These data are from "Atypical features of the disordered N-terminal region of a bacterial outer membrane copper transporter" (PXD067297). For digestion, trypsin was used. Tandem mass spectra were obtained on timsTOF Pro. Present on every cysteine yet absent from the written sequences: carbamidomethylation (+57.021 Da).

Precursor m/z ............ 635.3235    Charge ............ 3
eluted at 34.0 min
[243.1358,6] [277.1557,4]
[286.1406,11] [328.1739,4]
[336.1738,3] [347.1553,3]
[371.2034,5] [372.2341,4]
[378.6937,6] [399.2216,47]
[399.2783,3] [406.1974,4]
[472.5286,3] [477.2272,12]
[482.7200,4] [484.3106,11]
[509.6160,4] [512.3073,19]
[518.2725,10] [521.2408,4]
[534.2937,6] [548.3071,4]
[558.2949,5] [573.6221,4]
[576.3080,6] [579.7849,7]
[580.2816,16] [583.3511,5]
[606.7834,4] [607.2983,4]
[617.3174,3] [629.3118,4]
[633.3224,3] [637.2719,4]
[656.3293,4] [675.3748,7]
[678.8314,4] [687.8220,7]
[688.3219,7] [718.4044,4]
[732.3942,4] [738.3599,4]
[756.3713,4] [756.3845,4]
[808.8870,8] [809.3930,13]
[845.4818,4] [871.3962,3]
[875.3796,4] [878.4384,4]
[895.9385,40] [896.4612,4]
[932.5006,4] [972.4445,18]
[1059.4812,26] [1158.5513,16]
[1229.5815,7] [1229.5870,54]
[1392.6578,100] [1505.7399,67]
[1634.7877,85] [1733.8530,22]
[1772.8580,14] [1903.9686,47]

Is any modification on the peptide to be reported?
No reportable modification.

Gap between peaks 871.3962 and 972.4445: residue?
The peaks are 101.0483 apart, matching threonine (T) with residue mass 101.0477.

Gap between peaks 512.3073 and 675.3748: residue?
gap=163.0675; residue=tyrosine (Y); residue mass=163.0633

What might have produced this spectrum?
LGVEIYAVSTDTHFSHK - secure

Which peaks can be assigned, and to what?
243.1358 is int. EI, 277.1557 is int. IY, 286.1406 is int. GVE, 328.1739 is y(5)^2+, 371.2034 is y(3), 378.6937 is y(6)^2+, 399.2216 is b(4), 406.1974 is int. EIY, 484.3106 is a(5), 512.3073 is b(5), 518.2725 is y(4), 521.2408 is y(9)-H2O^2+, 579.7849 is y(10)^2+, 606.7834 is y(11)-NH3^2+, 629.3118 is precursor-H2O^3+, 675.3748 is b(6), 687.8220 is y(12)-H2O^2+, 688.3219 is y(12)-NH3^2+, 738.3599 is y(6)-H2O, 756.3845 is y(6), 808.8870 is y(14)-H2O^2+, 809.3930 is y(14)-NH3^2+, 845.4818 is b(8), 871.3962 is y(7), 895.9385 is y(16)^2+, 932.5006 is b(9), 972.4445 is y(8), 1059.4812 is y(9), 1158.5513 is y(10), 1229.5870 is y(11), 1392.6578 is y(12), 1505.7399 is y(13), 1634.7877 is y(14), 1733.8530 is y(15), 1772.8580 is y(16)-H2O